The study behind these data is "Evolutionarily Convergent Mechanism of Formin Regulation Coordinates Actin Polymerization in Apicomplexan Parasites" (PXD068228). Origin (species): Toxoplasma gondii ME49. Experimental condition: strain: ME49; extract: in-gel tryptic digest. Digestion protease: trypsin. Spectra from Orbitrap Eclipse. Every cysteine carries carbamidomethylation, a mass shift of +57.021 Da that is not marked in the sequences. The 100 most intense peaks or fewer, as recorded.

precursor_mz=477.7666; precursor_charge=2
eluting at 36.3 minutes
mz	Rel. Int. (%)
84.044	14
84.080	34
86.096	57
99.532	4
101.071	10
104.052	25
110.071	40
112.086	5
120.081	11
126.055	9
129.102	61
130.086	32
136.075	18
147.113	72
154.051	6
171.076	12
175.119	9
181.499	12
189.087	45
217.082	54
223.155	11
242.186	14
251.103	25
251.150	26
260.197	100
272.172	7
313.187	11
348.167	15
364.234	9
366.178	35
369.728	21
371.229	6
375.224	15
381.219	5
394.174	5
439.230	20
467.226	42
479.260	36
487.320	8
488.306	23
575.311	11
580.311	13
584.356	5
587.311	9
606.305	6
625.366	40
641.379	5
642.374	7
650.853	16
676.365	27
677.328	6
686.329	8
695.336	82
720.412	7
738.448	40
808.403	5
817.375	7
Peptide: SELHIDLK
Certainty: firm
Calculated mass: 953.5182 Da | Precursor error: +0.5 ppm | Backbone bonds with an ion: 6 of 7 | Precursor neutral mass: 953.519 Da
Assignments: immonium E-H2O 84.044 | immonium K-NH3 84.080 | immonium L/I 86.096 | immonium H 110.071 | y1-H2O 129.102 | y1-NH3 130.086 | y1 147.113 | a2 189.087 | b2 217.082 | int LH-CO 223.155 | y2-H2O 242.186 | int LH 251.150 | y2 260.197 | y5++ 313.187 | b6++ 348.167 | int LHI 364.234 | int HID 366.178 | y6++ 369.728 | y3 375.224 | a4 439.230 | b4 467.226 | int LHID 479.260 | y4 488.306 | b5 580.311 | y5 625.366 | b6-H2O 677.328 | b6 695.336 | y6 738.448